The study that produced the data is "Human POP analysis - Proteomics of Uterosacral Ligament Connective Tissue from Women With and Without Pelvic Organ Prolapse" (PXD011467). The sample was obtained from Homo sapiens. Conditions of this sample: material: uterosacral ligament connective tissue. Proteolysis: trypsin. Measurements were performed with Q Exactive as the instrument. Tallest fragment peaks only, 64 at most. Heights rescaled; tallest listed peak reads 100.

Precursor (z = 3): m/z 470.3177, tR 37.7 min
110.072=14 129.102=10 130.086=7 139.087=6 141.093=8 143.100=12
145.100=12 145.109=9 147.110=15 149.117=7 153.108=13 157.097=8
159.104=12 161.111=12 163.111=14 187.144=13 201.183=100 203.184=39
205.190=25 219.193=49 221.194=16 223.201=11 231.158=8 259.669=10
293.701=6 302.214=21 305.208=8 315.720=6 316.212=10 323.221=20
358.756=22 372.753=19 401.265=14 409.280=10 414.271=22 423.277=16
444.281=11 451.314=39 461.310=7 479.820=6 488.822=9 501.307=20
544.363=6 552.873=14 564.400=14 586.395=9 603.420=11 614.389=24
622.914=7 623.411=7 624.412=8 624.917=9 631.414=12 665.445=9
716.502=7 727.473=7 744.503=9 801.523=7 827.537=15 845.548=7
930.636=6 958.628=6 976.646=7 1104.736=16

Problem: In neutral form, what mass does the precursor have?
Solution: 1407.931 Da, which is the difference m/z − 1.00728 multiplied by 3.

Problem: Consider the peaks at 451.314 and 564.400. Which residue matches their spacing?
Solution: The peaks are 113.086 apart, matching leucine or isoleucine (L/I) with residue mass 113.084.

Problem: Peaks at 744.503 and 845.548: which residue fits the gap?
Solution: Spacing 101.045 -> threonine (T), residue mass 101.048.

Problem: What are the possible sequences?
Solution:
#1 (itraq8)-RGILTLK(itraq8) - 0.99

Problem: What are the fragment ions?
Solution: 451.31 y1, 614.39 b3-NH3, 414.27 b5-H2O++, 501.31 b2-NH3, 372.75 b4++, 423.28 b5++, 827.54 b5-H2O, 564.40 y2, 631.41 b3, 603.42 a3, 259.67 b2++, 316.21 b3++, 665.45 y3, 744.50 b4, 231.16 b1++, 716.50 a4, 461.31 b1, 727.47 b4-NH3, 845.55 b5, 930.64 y6-H2O, 479.82 b6++, 958.63 b6

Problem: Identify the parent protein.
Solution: Actin, cytoplasmic 2 (ACTG1, P63261), residues 62 to 68 (not unique: other genes encoding it, 9).

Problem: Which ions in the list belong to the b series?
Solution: b1, b2, b3, b4, b5 and b6.

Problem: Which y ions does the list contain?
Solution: y1, y2 and y3.